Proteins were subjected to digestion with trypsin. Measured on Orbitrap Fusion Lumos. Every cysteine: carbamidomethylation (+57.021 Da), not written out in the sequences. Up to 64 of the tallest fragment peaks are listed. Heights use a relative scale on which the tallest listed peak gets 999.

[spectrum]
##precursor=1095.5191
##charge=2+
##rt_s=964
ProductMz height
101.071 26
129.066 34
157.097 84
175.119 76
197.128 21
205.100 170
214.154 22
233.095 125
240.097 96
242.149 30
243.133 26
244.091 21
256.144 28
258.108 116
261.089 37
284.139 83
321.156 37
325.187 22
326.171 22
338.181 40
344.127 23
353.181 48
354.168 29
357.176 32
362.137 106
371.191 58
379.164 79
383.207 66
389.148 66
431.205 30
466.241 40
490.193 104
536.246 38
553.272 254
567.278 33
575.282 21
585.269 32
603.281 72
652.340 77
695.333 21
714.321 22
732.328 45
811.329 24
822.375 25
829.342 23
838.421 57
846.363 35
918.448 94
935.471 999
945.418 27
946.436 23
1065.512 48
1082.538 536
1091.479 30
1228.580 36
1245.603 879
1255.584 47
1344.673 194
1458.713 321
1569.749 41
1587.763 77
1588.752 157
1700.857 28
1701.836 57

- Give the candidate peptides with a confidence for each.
  TMEQLENVYFPWVSQYR
Confidence: 0.99

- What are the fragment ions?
  101.071 Imm-Q; 175.119 y_1; 205.100 a_2; 214.154 internal QL-CO; 233.095 b_2; 240.097 internal EQ-H2O; 242.149 internal QL; 243.133 internal LE; 244.091 internal EN; 256.144 internal PW-CO; 258.108 internal EQ; 261.089 internal ME; 284.139 internal PW; 321.156 y_2-NH3; 338.181 y_2; 344.127 b_3-H2O; 353.181 internal EQL-H2O; 357.176 internal LEN; 362.137 b_3; 371.191 internal EQL; 383.207 internal PWV; 389.148 internal MEQ; 431.205 internal FPW; 466.241 y_3; 490.193 b_4; 536.246 y_4-NH3; 553.272 y_4; 575.282 a_5; 585.269 b_5-H2O; 603.281 b_5; 652.340 y_5; 732.328 b_6; 829.342 b_7-NH3; 838.421 y_6; 846.363 b_7; 918.448 y_7-NH3; 935.471 y_7; 1065.512 y_8-NH3; 1082.538 y_8; 1091.479 b_9-NH3; 1228.580 y_9-NH3; 1245.603 y_9; 1344.673 y_10; 1458.713 y_11; 1569.749 y_12-H2O; 1587.763 y_12

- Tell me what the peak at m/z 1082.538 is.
  You are looking at y_8 at m/z 1082.538, which corresponds to the last 8 residues (FPWVSQYR), charge 1+.